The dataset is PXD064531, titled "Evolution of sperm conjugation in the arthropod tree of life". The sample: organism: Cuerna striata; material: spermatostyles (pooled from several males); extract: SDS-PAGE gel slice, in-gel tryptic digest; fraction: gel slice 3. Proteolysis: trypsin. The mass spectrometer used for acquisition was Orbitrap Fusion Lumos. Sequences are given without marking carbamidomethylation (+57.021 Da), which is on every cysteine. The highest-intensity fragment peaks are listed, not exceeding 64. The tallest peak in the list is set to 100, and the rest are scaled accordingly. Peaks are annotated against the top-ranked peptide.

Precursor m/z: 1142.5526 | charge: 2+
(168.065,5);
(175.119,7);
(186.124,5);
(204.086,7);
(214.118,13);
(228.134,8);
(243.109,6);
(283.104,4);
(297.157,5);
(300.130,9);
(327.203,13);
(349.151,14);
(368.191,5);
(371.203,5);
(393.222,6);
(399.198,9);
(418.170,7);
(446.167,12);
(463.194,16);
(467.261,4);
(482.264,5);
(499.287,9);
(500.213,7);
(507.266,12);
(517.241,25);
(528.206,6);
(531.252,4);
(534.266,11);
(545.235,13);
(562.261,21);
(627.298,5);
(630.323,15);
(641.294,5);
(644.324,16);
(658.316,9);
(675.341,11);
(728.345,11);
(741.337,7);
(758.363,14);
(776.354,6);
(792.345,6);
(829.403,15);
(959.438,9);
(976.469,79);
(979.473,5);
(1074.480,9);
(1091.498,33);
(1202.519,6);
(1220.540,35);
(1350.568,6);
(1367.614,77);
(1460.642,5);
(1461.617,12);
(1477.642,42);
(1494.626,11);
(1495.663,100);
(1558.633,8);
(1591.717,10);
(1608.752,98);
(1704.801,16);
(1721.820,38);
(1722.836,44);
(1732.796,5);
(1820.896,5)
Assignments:
175.119: y1
393.222: y3
507.266: y4
644.324: y5
758.363: y6
829.403: y7
976.469: y8
1091.498: y9
1220.540: y10
1367.614: y11
1495.663: y12
1608.752: y13
1721.820: y14
1820.896: y15
349.151: b3
463.194: b4
562.261: b5
675.341: b6
627.298: y5-NH3
741.337: y6-NH3
959.438: y8-NH3
1074.480: y9-NH3
1202.519: y10-H2O
1350.568: y11-NH3
1477.642: y12-H2O
1591.717: y13-NH3
1704.801: y14-NH3
446.167: b4-NH3
545.235: b5-NH3
658.316: b6-NH3
534.266: a5
186.124: internal NV-CO
214.118: internal NV
243.109: internal QN
300.130: internal GQN
327.203: internal NVL
399.198: internal GQNV
1722.836: y14 13C
First choice: YGQNVLIQFEDFANHNAFR selected as M+1 [99%]
Mods: none | Monoisotopic mass: 2282.0869 Da | Explained intensity: 81% | Bonds covered: 15 of 18 | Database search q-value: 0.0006 | Observed mass: 2283.091 Da (M+1 peak)